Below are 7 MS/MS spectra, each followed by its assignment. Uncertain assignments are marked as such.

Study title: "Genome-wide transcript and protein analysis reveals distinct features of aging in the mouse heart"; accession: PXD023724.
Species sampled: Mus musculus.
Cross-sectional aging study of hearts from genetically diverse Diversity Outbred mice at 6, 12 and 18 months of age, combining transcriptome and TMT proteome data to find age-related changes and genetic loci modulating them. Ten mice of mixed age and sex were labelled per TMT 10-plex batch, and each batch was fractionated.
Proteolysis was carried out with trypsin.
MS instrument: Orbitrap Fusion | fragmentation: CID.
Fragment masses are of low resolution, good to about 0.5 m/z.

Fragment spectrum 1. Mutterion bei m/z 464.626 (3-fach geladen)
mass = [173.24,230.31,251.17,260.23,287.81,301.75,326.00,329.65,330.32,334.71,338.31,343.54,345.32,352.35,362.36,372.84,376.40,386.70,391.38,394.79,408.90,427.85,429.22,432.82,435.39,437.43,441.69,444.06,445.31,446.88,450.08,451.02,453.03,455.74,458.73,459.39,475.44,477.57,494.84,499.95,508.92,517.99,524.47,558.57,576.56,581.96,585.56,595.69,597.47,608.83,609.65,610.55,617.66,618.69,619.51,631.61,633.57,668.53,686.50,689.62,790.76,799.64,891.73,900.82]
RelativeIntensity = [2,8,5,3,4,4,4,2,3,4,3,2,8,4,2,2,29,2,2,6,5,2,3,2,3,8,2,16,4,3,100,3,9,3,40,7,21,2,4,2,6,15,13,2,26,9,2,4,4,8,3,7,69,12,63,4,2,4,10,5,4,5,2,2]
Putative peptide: [TMT6plex]-DRTTLTVK[TMT6plex]
Match confidence: 99%
Alternatives: none in contention
Assignments:
ion	m/z
prec-H2O 3+	458.73
y1	376.40
y3	576.56
y2	475.44
y7 2+	524.47
b4-NH3	686.50
b7 2+	508.92
b5 2+	408.90
y4	689.62
b4 2+	352.35
y5	790.76
y6	891.73

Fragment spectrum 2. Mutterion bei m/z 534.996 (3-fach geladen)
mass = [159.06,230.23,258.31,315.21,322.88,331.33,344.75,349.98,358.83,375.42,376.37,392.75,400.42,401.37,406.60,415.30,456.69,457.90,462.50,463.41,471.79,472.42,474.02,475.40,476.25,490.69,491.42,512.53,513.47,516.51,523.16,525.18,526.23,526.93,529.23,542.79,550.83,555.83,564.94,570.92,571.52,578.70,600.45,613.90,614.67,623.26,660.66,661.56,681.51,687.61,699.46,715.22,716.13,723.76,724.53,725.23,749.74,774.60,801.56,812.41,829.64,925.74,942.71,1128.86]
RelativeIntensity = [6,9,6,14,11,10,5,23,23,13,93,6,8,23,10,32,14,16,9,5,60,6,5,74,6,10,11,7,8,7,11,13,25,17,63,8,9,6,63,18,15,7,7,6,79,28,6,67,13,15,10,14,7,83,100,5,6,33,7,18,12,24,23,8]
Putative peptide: [TMT6plex]-ERNSLLWVK[TMT6plex]
Match confidence: 50%
Alternatives: [TMT6plex]-ERNSILWVK[TMT6plex], 50%
These differ only by I and L, which have the same mass.
Assignments for the leading candidate:
ion	m/z
y1	376.37
b8 2+	614.67
y2	475.40
y3	661.56
prec-H2O 3+	529.23
b7 2+	564.94
b6 2+	471.79
y4	774.60
b5 2+	415.30
y8 2+	623.26
b6	942.71
b4 2+	358.83
b4-H2O 2+	349.98
b3 2+	315.21
b5	829.64
a1 or y3 2+	331.33
b4-NH3	699.46
b7	1128.86
imm(W)	159.06
b2 2+	258.31
y2 M+1	476.25

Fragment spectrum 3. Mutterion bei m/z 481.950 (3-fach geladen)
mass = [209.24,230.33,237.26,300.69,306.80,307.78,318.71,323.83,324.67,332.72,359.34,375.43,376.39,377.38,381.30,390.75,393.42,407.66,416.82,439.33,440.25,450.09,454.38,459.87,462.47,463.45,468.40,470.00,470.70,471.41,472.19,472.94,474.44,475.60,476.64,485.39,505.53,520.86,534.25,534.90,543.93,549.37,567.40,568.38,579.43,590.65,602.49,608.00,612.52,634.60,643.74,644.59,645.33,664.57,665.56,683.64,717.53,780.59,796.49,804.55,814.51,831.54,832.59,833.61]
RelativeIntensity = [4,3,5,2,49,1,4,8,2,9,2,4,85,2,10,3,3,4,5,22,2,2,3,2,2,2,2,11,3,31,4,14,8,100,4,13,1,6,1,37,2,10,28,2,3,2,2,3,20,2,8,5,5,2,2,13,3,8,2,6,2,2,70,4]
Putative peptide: [TMT6plex]-YSSPPAHVK[TMT6plex]
Match confidence: 99%
Alternatives: none in contention
Assignments:
ion	m/z
y2	475.60
y1	376.39
b6	832.59
y3 2+	306.80
b8 2+	534.90
b3	567.40
y6 2+	439.33
y3	612.52
b7 2+	485.39
y4	683.64
b3-H2O	549.37
b5 2+	381.30
b4 2+	332.72
b4-H2O 2+	323.83
y5	780.59
b6 2+	416.82
b6 M+1	833.61
y2 M+1	476.64
b1	393.42
y1 M+1	377.38
b3 M+1	568.38

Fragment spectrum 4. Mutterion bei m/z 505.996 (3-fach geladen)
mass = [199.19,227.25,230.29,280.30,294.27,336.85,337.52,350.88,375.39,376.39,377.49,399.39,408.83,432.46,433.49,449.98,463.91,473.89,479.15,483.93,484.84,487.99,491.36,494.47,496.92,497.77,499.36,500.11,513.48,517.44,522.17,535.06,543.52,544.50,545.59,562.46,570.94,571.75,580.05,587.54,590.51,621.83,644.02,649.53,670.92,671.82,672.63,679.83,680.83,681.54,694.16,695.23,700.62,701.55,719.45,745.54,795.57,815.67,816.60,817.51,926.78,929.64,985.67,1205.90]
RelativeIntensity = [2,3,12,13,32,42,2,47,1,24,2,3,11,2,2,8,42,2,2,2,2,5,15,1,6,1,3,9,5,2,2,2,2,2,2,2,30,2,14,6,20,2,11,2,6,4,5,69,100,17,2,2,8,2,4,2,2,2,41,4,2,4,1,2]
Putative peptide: [TMT6plex]-K[TMT6plex]IPEVDK[TMT6plex]
Match confidence: 99%
Alternatives: none in contention
Assignments:
ion	m/z
b2 2+	350.88
b4 2+	463.91
y5	816.60
b1 2+	294.27
b6 2+	570.94
y1	376.39
y3	590.51
y2	491.36
y5 2+	408.83
prec-H2O 3+	500.11
b2	700.62
b1	587.54
a2	672.63
b5 2+	513.48
y6	929.64
y5 M+1	817.51
y4	719.45
b3 2+	399.39
y1 M+1	377.49
b2 M+1	701.55

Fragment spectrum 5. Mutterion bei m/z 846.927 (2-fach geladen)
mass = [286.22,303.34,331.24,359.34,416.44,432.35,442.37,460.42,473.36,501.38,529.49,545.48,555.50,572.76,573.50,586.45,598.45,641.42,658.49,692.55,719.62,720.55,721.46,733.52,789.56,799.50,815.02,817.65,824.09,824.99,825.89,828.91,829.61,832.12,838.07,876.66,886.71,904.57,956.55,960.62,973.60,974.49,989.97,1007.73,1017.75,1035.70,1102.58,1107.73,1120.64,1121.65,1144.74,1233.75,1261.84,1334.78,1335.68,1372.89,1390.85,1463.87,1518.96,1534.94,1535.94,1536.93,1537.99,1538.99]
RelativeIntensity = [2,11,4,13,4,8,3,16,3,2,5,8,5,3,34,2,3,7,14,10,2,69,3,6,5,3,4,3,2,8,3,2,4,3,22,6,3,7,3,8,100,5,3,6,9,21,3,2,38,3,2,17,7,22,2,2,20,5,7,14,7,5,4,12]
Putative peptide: [TMT6plex]-ETLFPSMPEEQR
Match confidence: 99%
Alternatives: none in contention
Assignments:
ion	m/z
y8	973.60
b4	720.55
y9	1120.64
b3	573.50
y11	1334.78
prec-H2O 2+	838.07
b7	1035.70
b10	1390.85
y10	1233.75
b2	460.42
y5	658.49
b1	359.34
y2	303.34
a4	692.55
b7-H2O	1017.75
a3	545.48
b9	1261.84
y5-NH3	641.42
b6	904.57
b11	1518.96
a7	1007.73
b3-H2O	555.50
y8 M+1	974.49
y9 M+1	1121.65
y8-NH3	956.55
y9-H2O	1102.58
b4 M+1	721.46
b2-H2O	442.37
b6-H2O	886.71
b5-H2O	799.50
b5	817.65
y11 M+1	1335.68
b10-H2O	1372.89
y2-NH3	286.22

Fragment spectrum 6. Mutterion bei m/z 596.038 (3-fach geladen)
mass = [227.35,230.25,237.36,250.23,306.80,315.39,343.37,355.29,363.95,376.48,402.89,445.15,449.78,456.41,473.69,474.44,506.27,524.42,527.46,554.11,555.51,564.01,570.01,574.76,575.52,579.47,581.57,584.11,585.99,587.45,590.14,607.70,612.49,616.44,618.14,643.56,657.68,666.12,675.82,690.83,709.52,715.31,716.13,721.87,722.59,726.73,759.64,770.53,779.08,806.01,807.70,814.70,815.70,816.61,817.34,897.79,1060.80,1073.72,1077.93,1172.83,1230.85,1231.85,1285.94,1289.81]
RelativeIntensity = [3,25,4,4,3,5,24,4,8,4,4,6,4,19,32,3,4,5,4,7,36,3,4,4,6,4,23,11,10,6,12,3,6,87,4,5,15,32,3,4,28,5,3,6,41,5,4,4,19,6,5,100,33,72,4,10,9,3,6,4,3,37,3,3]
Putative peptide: [TMT6plex]-ILVPSTGYPRPK[TMT6plex]
Match confidence: 99%
Alternatives: none in contention
Assignments:
ion	m/z
y9 2+	616.44
y11 2+	722.59
y9	1231.85
b3	555.51
y6 2+ or y2	473.69
y10 2+	666.12
y4-NH3	709.52
b1	343.37
b2 or y2-NH3	456.41
b10 2+	657.68
prec-H2O 3+	590.14
b7	897.79
b8	1060.80
y4 2+	363.95
y3-NH3	612.49
y7 2+	524.42
y4	726.73
y1	376.48
a3	527.46
y2 2+	237.36
b9 2+	579.47

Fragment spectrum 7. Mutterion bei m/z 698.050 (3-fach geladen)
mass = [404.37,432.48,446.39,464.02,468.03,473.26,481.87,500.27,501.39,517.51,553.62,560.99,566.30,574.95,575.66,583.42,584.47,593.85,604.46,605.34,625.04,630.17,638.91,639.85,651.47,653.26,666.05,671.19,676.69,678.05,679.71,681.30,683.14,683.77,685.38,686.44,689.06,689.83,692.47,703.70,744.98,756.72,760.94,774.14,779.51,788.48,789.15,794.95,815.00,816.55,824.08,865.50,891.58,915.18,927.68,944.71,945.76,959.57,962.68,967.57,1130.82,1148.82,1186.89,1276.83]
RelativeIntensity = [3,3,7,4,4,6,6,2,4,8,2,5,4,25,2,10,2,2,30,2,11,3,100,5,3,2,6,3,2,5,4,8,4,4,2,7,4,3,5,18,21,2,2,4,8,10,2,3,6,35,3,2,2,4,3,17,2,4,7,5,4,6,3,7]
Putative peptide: [TMT6plex]-RDTSTTAWQIVSATVAR
Match confidence: 99%
Alternatives: none in contention
Assignments:
ion	m/z
b9 2+	638.91
y8	816.55
y6	604.46
b8 2+	574.95
b11 2+	744.98
y7	703.70
y9	944.71
b12 2+	788.48
b12-H2O 2+	779.51
y5	517.51
b7	962.68
b9	1276.83
y4	446.39
b7 2+	481.87
b8	1148.82
y10	1130.82
b2	501.39
b13 2+	824.08
y9-NH3	927.68
y9 M+1	945.76
b6	891.58
y6 M+1	605.34